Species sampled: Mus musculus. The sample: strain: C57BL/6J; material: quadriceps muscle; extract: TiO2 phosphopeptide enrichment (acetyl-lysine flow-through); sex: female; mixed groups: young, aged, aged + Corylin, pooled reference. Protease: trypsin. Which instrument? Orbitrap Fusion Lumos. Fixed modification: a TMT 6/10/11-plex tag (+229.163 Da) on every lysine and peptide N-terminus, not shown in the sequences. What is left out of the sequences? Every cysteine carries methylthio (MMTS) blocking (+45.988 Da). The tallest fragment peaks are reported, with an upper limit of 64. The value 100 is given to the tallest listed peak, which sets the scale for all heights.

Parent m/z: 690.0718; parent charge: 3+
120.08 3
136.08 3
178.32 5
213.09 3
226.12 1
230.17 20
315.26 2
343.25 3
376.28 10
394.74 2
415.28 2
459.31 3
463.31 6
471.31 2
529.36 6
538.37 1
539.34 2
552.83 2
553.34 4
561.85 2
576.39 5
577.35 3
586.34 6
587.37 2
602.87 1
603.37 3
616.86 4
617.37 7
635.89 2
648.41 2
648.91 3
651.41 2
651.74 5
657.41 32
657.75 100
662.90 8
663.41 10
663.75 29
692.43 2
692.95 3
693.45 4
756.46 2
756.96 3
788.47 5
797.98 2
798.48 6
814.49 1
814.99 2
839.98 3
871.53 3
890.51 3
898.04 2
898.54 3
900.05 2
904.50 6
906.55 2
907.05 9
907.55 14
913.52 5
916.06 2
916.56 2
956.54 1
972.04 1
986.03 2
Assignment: LQDLVDKLQT[+79.9663]K
Conf.: 99%
Modifications: phosphorylation on T10; Elemental formula: C81[13C]12H162N18[15N]3O28P; Share of listed intensity explained: 30%; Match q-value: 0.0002; Protein: Myosin-4 (Myh4, Q5SX39); Location: 1868-1878; Measured neutral mass: 2067.194 Da; Order not shown by the fragments: L4-V5
Explained peaks: 657.41 (precursor-98^3), 230.17 (cleaved tag), 376.28 (y1), 798.48 (b5), 586.34 (b3), 529.36 (y5-98^2), 913.52 (b6), 693.45 (y8-98^2 iso1), 692.95 (y8-98^2), 343.25 (b1), 756.96 (b9^2 iso1), 459.31 (y2-98), 797.98 (b10-98^2), 814.99 (y10-98^2 iso1), 692.43 (b8^2), 587.37 (y3-98), 756.46 (b9^2), 635.89 (b7^2), 471.31 (b2), 315.26 (a1), 814.49 (y10-98^2)